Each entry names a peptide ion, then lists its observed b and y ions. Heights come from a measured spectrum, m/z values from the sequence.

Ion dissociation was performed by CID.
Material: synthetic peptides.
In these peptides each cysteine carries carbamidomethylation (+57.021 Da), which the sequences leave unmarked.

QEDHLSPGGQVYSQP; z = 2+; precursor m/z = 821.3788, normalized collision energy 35
    (244.13; 1) "y2+"
    (258.11; 1) "b2+"
    (331.16; 1) "y3+"
    (373.14; 1) "b3+"
    (461.21; 1) "b9++"
    (494.22; 3) "y4+"
    (510.19; 1) "b4+"
    (525.24; 1) "b10++"
    (574.77; 2) "b11++"
    (593.29; 2) "y5+"
    (623.28; 4) "b5+"
    (635.31; 1) "y12++"
    (656.30; 8) "b12++"
    (699.82; 5) "b13++"
    (710.31; 16) "b6+"
    (721.35; 1) "y6+"
    (757.35; 1) "y14++"
    (763.85; 100) "b14++"
    (778.37; 1) "y7+"
    (807.36; 1) "b7+"
    (835.39; 1) "y8+"
    (864.38; 1) "b8+"
    (921.41; 1) "b9+"
    (932.45; 19) "y9+"
    (1019.48; 3) "y10+"
    (1049.46; 4) "b10+"
    (1132.56; 3) "y11+"
    (1148.53; 10) "b11+"
    (1269.62; 1) "y12+"
    (1311.60; 7) "b12+"
    (1384.65; 1) "y13+"
    (1398.63; 4) "b13+"
    (1526.69; 1) "b14+"

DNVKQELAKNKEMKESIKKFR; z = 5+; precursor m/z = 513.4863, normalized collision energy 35
    (175.12; 5) "y1+"
    (225.64; 11) "y3++"
    (229.12; 2) "b4++"
    (230.08; 16) "b2+"
    (231.16; 2) "y5+++"
    (260.17; 2) "y6+++"
    (289.69; 5) "y4++"
    (293.15; 1) "b5++"
    (303.18; 2) "y7+++"
    (322.19; 13) "y2+"
    (329.15; 7) "b3+"
    (342.86; 3) "b9+++"
    (346.23; 2) "y5++"
    (357.67; 5) "b6++"
    (389.56; 100) "y9+++"
    (389.75; 100) "y6++"
    (414.22; 3) "b7++"
    (423.57; 6) "b11+++"
    (432.58; 8) "y10+++"
    (450.28; 37) "y3+"
    (457.24; 12) "b4+"
    (466.58; 17) "b12+++"
    (475.27; 14) "y11+++"
    (518.32; 12) "y8++"
    (555.99; 31) "y13+++"
    (570.80; 4) "b10++"
    (578.38; 15) "y4+"
    (583.84; 23) "y9++"
    (617.36; 23) "y15+++"
    (624.99; 6) "b16+++"
    (634.85; 14) "b11++"
    (648.36; 19) "y10++"
    (660.38; 17) "y16+++"
    (691.46; 12) "y5+"
    (699.37; 29) "b12++"
    (703.06; 24) "y17+++"
    (705.38; 15) "b18+++"
    (712.41; 7) "y11++"
    (714.34; 17) "b6+"
    (745.76; 12) "y18+++"
    (764.89; 1) "b13++"
    (769.43; 13) "y12++"
    (778.49; 5) "y6+"
    (778.78; 5) "y19+++"
    (797.10; 1) "b20+++"
    (816.80; 1) "y20+++"
    (827.43; 3) "b7+"
    (833.48; 2) "y13++"
    (893.46; 2) "b15++"
    (898.46; 3) "b8+"
    (907.54; 5) "y7+"
    (925.54; 2) "y15++"
    (936.98; 1) "b16++"
    (993.52; 2) "b17++"
    (1026.56; 1) "b9+"
    (1035.63; 1) "y8+"
    (1166.67; 1) "y9+"
    (1268.70; 1) "b11+"
    (1295.71; 1) "y10+"

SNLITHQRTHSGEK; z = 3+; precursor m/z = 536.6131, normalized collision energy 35
    (167.09; 1) "y3++"
    (202.08; 20) "b2+"
    (276.16; 1) "y2+"
    (279.14; 1) "y5++"
    (315.17; 16) "b3+"
    (333.18; 1) "y3+"
    (407.71; 3) "y7++"
    (420.21; 3) "y4+"
    (428.25; 4) "b4+"
    (471.74; 10) "y8++"
    (475.76; 2) "b8++"
    (526.29; 2) "b9++"
    (529.30; 2) "b5+"
    (540.27; 1) "y9++"
    (557.27; 1) "y5+"
    (590.79; 84) "y10++"
    (594.82; 2) "b10++"
    (638.33; 10) "b11++"
    (647.34; 100) "y11++"
    (658.32; 2) "y6+"
    (666.36; 3) "b6+"
    (703.88; 85) "y12++"
    (731.36; 25) "b13++"
    (760.90; 4) "y13++"
    (794.42; 1) "b7+"
    (814.42; 1) "y7+"
    (942.48; 1) "y8+"
    (950.52; 1) "b8+"
    (1051.56; 1) "b9+"
    (1180.58; 1) "y10+"
    (1188.62; 1) "b10+"

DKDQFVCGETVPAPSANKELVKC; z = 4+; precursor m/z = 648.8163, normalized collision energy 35
    (203.61; 1) "y3++"
    (244.11; 1) "b4++"
    (244.13; 1) "b2+"
    (260.15; 1) "y4++"
    (307.14; 1) "y2+"
    (321.18; 1) "y8+++"
    (350.19; 1) "y9+++"
    (359.16; 1) "b3+"
    (367.18; 1) "b6++"
    (382.54; 1) "y10+++"
    (406.21; 1) "y3+"
    (406.22; 1) "y11+++"
    (438.57; 13) "y12+++"
    (447.19; 2) "b7++"
    (471.59; 2) "y13+++"
    (475.71; 1) "b8++"
    (481.26; 1) "y8++"
    (487.21; 1) "b4+"
    (505.27; 1) "y14+++"
    (519.30; 2) "y4+"
    (524.78; 1) "y9++"
    (540.23; 3) "b9++"
    (548.29; 1) "y15+++"
    (567.29; 2) "y16+++"
    (573.30; 15) "y10++"
    (590.75; 6) "b10++"
    (634.28; 7) "b5+"
    (640.28; 7) "b11++"
    (648.34; 1) "y5+"
    (648.98; 1) "b18+++"
    (653.66; 1) "y18+++"
    (657.35; 100) "y12++"
    (702.68; 3) "y19+++"
    (706.88; 5) "y13++"
    (724.33; 2) "b13++"
    (729.68; 1) "b20+++"
    (733.35; 9) "b6+"
    (745.37; 2) "y20+++"
    (757.41; 14) "y14++"
    (762.71; 1) "b21+++"
    (776.43; 1) "y6+"
    (783.71; 3) "y21+++"
    (805.41; 3) "b22+++"
    (816.37; 2) "b15++"
    (821.93; 2) "y15++"
    (826.41; 1) "y22+++"
    (850.44; 23) "y16++"
    (851.89; 6) "b16++"
    (890.48; 1) "y7+"
    (893.38; 2) "b7+"
    (930.45; 5) "y17++"
    (950.40; 1) "b8+"
    (961.51; 1) "y8+"
    (1037.48; 1) "b19++"
    (1048.55; 1) "y9+"
    (1053.52; 1) "y19++"
    (1079.45; 1) "b9+"
    (1117.55; 1) "y20++"
    (1143.56; 1) "b21++"
    (1145.60; 1) "y10+"
    (1175.06; 1) "y21++"
    (1180.49; 1) "b10+"
    (1207.60; 1) "b22++"
    (1216.64; 1) "y11+"
    (1279.56; 1) "b11+"
    (1313.69; 1) "y12+"
    (1376.62; 1) "b12+"
    (1447.65; 1) "b13+"
    (1513.80; 1) "y14+"

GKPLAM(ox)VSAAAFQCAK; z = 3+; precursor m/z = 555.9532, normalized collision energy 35
    (186.12; 10) "b2+"
    (218.15; 1) "y2+"
    (234.15; 1) "b5++"
    (283.18; 1) "b3+"
    (327.16; 12) "y5++"
    (357.20; 3) "b7++"
    (362.68; 12) "y6++"
    (378.18; 19) "y3+"
    (396.26; 2) "b4+"
    (398.19; 11) "y7++"
    (400.72; 7) "b8++"
    (433.71; 7) "y8++"
    (436.24; 13) "b9++"
    (467.30; 5) "b5+"
    (471.76; 42) "b10++"
    (477.23; 6) "y9++"
    (506.24; 31) "y4+"
    (507.28; 100) "b11++"
    (526.76; 6) "y10++"
    (580.81; 21) "b12++"
    (600.28; 3) "y11++"
    (614.33; 5) "b6+"
    (635.80; 8) "y12++"
    (644.84; 11) "b13++"
    (653.31; 87) "y5+"
    (692.34; 2) "y13++"
    (713.40; 5) "b7+"
    (724.34; 49) "y6+"
    (740.87; 22) "y14++"
    (760.37; 37) "b15++"
    (795.38; 23) "y7+"
    (800.43; 5) "b8+"
    (804.92; 1) "y15++"
    (866.42; 10) "y8+"
    (871.47; 8) "b9+"
    (942.51; 8) "b10+"
    (953.45; 4) "y9+"
    (1013.54; 8) "b11+"
    (1052.52; 1) "y10+"
    (1160.61; 1) "b12+"

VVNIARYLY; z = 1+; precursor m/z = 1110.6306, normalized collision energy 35
    (313.19; 4) "b3+"
    (426.27; 14) "b4+"
    (458.23; 1) "y3+"
    (497.31; 13) "b5+"
    (614.33; 13) "y4+"
    (653.41; 100) "b6+"
    (685.37; 19) "y5+"
    (798.45; 20) "y6+"
    (816.47; 52) "b7+"
    (912.49; 35) "y7+"
    (929.56; 84) "b8+"
    (1011.56; 3) "y8+"

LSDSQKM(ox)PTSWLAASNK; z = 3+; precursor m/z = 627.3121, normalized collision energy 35
    (201.12; 8) "b2+"
    (210.12; 1) "y4++"
    (261.16; 4) "y2+"
    (302.18; 2) "y6++"
    (316.15; 5) "b3+"
    (330.17; 2) "b6++"
    (348.19; 12) "y3+"
    (395.22; 11) "y7++"
    (403.18; 10) "b4+"
    (403.69; 10) "b7++"
    (419.22; 36) "y4+"
    (452.22; 3) "b8++"
    (489.26; 5) "y9++"
    (490.26; 100) "y5+"
    (502.74; 34) "b9++"
    (531.24; 16) "b5+"
    (537.78; 43) "y10++"
    (546.26; 24) "b10++"
    (603.35; 55) "y6+"
    (611.30; 22) "y11++"
    (639.30; 12) "b11++"
    (659.34; 13) "b6+"
    (675.35; 23) "y12++"
    (695.84; 52) "b12++"
    (731.36; 19) "b13++"
    (739.38; 17) "y13++"
    (766.87; 18) "b14++"
    (782.89; 28) "y14++"
    (789.43; 24) "y7+"
    (806.37; 25) "b7+"
    (810.39; 12) "b15++"
    (840.41; 79) "y15++"
    (867.41; 15) "b16++"
    (876.46; 42) "y8+"
    (883.92; 31) "y16++"
    (903.42; 1) "b8+"
    (977.51; 3) "y9+"
    (1004.47; 6) "b9+"
    (1074.56; 8) "y10+"
    (1091.50; 5) "b10+"
    (1221.59; 1) "y11+"
    (1277.58; 2) "b11+"

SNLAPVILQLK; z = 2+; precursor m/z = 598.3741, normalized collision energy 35
    (202.08; 11) "b2+"
    (260.20; 1) "y2+"
    (307.72; 1) "y5++"
    (315.17; 25) "b3+"
    (357.25; 1) "y6++"
    (386.20; 32) "b4+"
    (388.26; 3) "y3+"
    (405.78; 4) "y7++"
    (441.29; 1) "y8++"
    (483.26; 1) "b5+"
    (497.84; 2) "y9++"
    (501.34; 5) "y4+"
    (554.86; 1) "y10++"
    (582.32; 1) "b6+"
    (614.42; 2) "y5+"
    (695.41; 3) "b7+"
    (713.49; 1) "y6+"
    (808.49; 2) "b8+"
    (810.54; 100) "y7+"
    (881.58; 25) "y8+"
    (936.55; 1) "b9+"
    (994.67; 8) "y9+"
    (1049.64; 1) "b10+"

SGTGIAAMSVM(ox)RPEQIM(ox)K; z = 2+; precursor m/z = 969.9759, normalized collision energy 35
    (294.15; 8) "y2+"
    (303.13; 8) "b4+"
    (407.23; 13) "y3+"
    (416.21; 12) "b5+"
    (487.25; 11) "b6+"
    (535.29; 28) "y4+"
    (558.29; 16) "b7+"
    (582.30; 13) "y9++"
    (638.31; 14) "b13++"
    (664.33; 7) "y5+"
    (689.33; 40) "b8+"
    (691.34; 8) "y11++"
    (761.39; 71) "y6+"
    (762.37; 47) "y13++"
    (766.86; 43) "b15++"
    (776.36; 60) "b9+"
    (823.41; 72) "b16++"
    (847.43; 51) "y15++"
    (875.43; 34) "b10+"
    (896.92; 75) "b17++"
    (917.49; 67) "y7+"
    (926.46; 90) "y17++"
    (1022.46; 9) "b11+"
    (1064.52; 37) "y8+"
    (1163.59; 46) "y9+"
    (1178.57; 100) "b12+"
    (1250.62; 60) "y10+"
    (1275.62; 1) "b13+"
    (1381.66; 48) "y11+"
    (1404.66; 73) "b14+"
    (1452.70; 38) "y12+"
    (1523.74; 32) "y13+"
    (1532.72; 32) "b15+"
    (1645.80; 55) "b16+"
    (1792.84; 11) "b17+"